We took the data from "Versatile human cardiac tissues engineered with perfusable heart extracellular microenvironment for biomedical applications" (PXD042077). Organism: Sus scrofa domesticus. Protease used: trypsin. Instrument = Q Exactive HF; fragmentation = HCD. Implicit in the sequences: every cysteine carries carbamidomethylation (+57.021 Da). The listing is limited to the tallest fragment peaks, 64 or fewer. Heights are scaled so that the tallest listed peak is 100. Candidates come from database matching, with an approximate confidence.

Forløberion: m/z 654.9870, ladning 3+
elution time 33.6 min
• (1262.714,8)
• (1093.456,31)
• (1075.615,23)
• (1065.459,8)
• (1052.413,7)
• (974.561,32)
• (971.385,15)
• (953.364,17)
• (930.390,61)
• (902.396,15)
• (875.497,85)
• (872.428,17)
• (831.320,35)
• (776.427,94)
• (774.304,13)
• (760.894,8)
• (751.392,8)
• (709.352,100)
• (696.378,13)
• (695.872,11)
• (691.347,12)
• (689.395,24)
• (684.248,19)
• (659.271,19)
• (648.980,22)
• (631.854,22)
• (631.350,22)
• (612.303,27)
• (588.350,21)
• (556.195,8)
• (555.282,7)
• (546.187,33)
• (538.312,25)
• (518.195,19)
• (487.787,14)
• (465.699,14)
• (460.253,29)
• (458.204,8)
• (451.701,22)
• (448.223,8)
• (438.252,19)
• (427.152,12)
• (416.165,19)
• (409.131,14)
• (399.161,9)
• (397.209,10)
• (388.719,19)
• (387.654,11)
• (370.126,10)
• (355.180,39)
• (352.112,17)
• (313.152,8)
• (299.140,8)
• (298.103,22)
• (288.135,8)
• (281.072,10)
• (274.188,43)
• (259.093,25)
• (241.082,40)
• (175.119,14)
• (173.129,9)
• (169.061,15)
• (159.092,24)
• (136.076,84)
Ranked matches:
#1 QGEEEEWTVVSTKGEVR (confidence 0.99)
Chemical formula: C83H131N23O32 | Calculated mass: 1961.9330 Da | Mass error: +3.1 ppm | Explained intensity: 51% | Cleavages seen: 12 of 16 | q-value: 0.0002 | Measured neutral mass: 1961.939 Da
Peak identities: {"y1": 175.119, "y2": 274.188, "y4": 460.253, "y5": 588.350, "y6": 689.395, "y7": 776.427, "y7++": 388.719, "y8": 875.497, "y8++": 438.252, "y9": 974.561, "y9++": 487.787, "y10": 1075.615, "y10++": 538.312, "y11++": 631.350, "y12++": 695.872, "y16+++": 612.303, "y13-H2O++": 751.392, "b2-NH3": 169.061, "b3-NH3": 298.103, "b5-NH3": 556.195, "b6-H2O": 684.248, "b8-H2O": 971.385, "precursor-H2O+++": 648.980, "EE-H2O internal": 241.082, "EE internal": 259.093, "WT internal": 288.135, "W immonium": 159.092, "y11++ iso1": 631.854, "y12++ iso1": 696.378}